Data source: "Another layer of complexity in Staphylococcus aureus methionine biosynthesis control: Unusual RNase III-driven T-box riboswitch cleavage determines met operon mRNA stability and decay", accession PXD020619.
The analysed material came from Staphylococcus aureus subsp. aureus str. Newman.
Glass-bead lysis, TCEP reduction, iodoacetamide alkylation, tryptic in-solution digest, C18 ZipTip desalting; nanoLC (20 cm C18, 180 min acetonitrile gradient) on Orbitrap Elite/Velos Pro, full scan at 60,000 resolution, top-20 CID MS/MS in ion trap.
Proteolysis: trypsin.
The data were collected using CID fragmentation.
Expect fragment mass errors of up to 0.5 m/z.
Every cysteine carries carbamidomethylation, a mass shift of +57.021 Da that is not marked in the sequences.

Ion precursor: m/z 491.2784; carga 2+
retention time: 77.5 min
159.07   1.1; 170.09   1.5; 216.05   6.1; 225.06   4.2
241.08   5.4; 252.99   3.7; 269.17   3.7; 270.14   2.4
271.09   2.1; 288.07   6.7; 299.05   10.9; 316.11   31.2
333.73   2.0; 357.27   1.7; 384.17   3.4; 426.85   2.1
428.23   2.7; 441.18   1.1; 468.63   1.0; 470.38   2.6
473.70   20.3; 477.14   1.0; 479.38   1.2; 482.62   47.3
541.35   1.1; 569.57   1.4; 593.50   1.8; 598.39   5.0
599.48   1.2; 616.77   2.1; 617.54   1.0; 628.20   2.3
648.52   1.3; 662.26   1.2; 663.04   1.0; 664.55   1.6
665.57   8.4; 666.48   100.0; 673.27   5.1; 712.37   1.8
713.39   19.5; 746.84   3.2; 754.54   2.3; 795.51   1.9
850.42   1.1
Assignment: WEPTILSK(+8.01) 0.98
Chemical formula: C40[13C]6H72N8[15N]2O13
Calculated monoisotopic mass: 980.5422 Da
Precursor mass error: +0.0 ppm
Share of listed intensity explained: 61%
Cleavages seen: 1 of 7
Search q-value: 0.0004
Annotated peaks:
  225.06 y(2)-NH3
  288.07 a(2)
  299.05 b(2)-NH3
  316.11 b(2)
  482.62 p-H2O 2+
  666.48 y(6)